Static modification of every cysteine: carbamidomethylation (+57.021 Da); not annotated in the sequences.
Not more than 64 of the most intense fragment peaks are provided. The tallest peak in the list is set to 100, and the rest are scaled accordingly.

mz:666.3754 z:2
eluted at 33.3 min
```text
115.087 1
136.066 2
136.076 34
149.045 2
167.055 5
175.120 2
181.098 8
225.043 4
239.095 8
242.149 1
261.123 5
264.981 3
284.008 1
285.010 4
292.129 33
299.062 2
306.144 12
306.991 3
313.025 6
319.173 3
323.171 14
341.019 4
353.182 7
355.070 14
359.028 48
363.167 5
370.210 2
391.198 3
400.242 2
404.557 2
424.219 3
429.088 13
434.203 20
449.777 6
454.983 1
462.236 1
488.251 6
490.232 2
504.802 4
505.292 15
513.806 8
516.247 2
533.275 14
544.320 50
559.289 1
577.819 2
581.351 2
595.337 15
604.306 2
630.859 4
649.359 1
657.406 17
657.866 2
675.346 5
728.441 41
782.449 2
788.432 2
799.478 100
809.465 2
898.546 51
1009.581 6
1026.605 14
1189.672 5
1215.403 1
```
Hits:
  AAYQVAALPKGSR - 99%
Monoisotopic mass: 1330.7357 Da; Mass error: +0.4 ppm; Matched intensity: 73%; Protein's organism: Homo sapiens; Order taken from the database: P9-K10, G11-S12
Peak annotations:
* 175.120 = y1
* 319.173 = y3
* 544.320 = y5
* 657.406 = y6
* 728.441 = y7
* 799.478 = y8
* 400.242 = y8++
* 898.546 = y9
* 449.777 = y9++
* 1026.605 = y10
* 513.806 = y10++
* 1189.672 = y11
* 595.337 = y11++
* 630.859 = y12++
* 306.144 = b3
* 434.203 = b4
* 533.275 = b5
* 604.306 = b6
* 675.346 = b7
* 788.432 = b8
* 782.449 = y8-NH3
* 1009.581 = y10-NH3
* 504.802 = y10-H2O++
* 505.292 = y10-NH3++
* 516.247 = b5-NH3
* 115.087 = a2
* 657.866 = precursor-NH3++
* 242.149 = internal VAA
* 292.129 = internal YQ
* 363.167 = internal AYQ
* 370.210 = internal QVAA
* 391.198 = internal YQV
* 462.236 = internal AYQV
* 136.076 = imm Y

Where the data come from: The sample analysed here came from Homo sapiens. Proteolysis was carried out with trypsin. How were the ions fragmented? By HCD.